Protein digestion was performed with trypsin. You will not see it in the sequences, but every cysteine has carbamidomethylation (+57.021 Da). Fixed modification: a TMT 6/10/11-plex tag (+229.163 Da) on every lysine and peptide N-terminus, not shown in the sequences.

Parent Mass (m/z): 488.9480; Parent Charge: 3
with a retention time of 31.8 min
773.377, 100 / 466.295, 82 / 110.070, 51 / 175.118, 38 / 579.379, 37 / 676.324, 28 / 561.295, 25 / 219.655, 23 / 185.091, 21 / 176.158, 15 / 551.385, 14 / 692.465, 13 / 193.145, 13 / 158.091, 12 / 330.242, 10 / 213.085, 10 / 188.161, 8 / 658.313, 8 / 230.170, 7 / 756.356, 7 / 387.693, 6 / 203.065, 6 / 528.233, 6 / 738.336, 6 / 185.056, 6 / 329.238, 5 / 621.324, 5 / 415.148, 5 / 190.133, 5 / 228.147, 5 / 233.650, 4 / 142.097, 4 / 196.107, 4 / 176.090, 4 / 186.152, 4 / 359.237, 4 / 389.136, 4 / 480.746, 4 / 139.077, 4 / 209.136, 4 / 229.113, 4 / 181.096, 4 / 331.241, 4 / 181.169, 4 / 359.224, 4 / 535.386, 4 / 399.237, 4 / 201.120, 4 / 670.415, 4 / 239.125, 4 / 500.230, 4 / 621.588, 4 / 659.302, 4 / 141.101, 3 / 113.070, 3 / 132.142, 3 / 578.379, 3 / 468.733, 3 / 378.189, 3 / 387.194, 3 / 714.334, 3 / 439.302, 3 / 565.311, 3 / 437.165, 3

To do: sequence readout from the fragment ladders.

In neutral form, the 3+ precursor at m/z 488.9480 has a mass of 1463.822 Da.

y series read C-terminus first; origin at water plus a proton (19.018):
y1 175.118: +156.100 = R
y3 359.237: +184.119 = a gap that fits A + L/I (order open)
y5 561.295: +202.058 = a gap that fits A + M, or D + S (order open)
y6 676.324: +115.029 = D
y7 773.377: +97.053 = P
Spacing between the final y ion and MH+: 691.45 = residues not identified by this step

b series | from N-terminus | start H+ (1.007):
b1 329.238: +328.231 = V with the terminal +229.16
b2 466.295: +137.057 = H
b3 579.379: +113.084 = L/I
b4 692.465: +113.086 = L/I

So far the sequence reads VHLLPD{202.058}{184.119}R, with masses in place of the unread parts. Mass does not tell L from I, so L stands for either.

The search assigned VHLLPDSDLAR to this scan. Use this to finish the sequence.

202.058 = SD (calculated 202.059)
184.119 = LA (calculated 184.121)
Whole peptide: calculated 1463.830 Da, measured 1463.822.

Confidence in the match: secure
Peak labels: y1 175.118, y3 359.237, y5 561.295, y6 676.324, y7 773.377, y7(2+) 387.194, b1 329.238, b2 466.295, b2(2+) 233.650, b3 579.379, b4 692.465, y1-NH3 158.091, y6-H2O 658.313, y6-NH3 659.302, y7-NH3 756.356, y7-H2O(2+) 378.189, a3 551.385, int DS-H2O 185.056, int PD-CO 185.091, int DS 203.065, int PD 213.085, int PDSD 415.148, immonium H 110.070, tag ion 230.170